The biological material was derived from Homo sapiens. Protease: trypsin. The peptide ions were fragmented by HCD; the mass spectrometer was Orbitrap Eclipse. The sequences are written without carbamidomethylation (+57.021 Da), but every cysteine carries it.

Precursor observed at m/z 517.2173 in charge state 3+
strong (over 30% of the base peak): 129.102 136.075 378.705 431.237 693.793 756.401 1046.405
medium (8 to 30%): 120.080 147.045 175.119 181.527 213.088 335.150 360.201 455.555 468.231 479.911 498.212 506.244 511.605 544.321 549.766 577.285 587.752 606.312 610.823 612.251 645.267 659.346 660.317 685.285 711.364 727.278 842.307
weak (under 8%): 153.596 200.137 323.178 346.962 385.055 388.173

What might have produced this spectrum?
{"YPDKGFDDNYCR": "almost certain, 99%"}

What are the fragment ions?
immonium Y (136.075), y11++ (693.793), y8 (1046.405), y9++ (587.752), int PD (213.088), immonium F (120.080), y1 (175.119), y10++ (645.267), y5 (727.278), y11-NH3++ (685.285), y4 (612.251), y2 (335.150), y6 (842.307), y3 (498.212)

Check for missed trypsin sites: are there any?
1; cleavage was missed after K4.